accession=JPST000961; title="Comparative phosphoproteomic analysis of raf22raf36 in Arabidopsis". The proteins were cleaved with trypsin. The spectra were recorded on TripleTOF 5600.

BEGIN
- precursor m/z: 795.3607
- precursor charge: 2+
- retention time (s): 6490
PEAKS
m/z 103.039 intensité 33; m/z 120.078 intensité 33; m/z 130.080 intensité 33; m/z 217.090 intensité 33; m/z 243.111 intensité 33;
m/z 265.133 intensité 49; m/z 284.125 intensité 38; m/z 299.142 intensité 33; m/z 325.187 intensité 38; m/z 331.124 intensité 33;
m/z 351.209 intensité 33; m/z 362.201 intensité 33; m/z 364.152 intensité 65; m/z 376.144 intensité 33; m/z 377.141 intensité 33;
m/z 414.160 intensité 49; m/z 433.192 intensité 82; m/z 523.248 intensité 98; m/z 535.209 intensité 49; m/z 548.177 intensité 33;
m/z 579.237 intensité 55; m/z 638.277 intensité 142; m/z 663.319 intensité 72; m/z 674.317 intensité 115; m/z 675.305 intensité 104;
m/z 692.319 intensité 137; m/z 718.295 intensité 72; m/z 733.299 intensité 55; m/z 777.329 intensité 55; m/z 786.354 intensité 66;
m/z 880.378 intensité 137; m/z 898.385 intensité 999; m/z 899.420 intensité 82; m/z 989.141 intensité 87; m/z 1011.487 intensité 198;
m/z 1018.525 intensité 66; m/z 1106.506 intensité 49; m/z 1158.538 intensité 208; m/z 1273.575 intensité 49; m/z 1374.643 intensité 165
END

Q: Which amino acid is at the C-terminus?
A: Lysine, symbol K.

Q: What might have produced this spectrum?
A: TNTDFLPYN[+0.9840]GDGFK
Certainty: 99%

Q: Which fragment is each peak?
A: {"Imm-F": 120.078, "internal NTD": 331.124, "y3": 351.209, "internal GDGF": 377.141, "b4-18": 414.160, "y5": 523.248, "b5": 579.237, "y6": 638.277, "b6-18": 674.317, "b6-17": 675.305, "b6": 692.319, "prec-18^2+": 786.354, "y8-18": 880.378, "y8": 898.385, "y9": 1011.487, "y10": 1158.538, "y11": 1273.575, "y12": 1374.643}

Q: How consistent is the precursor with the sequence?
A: Using the theoretical m/z of 795.3596, one obtains an error of +1.4 ppm.

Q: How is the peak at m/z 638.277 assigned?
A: The peak at m/z 638.277 comes from y6, that is, the last 6 residues (NGDGFK), charge 1+.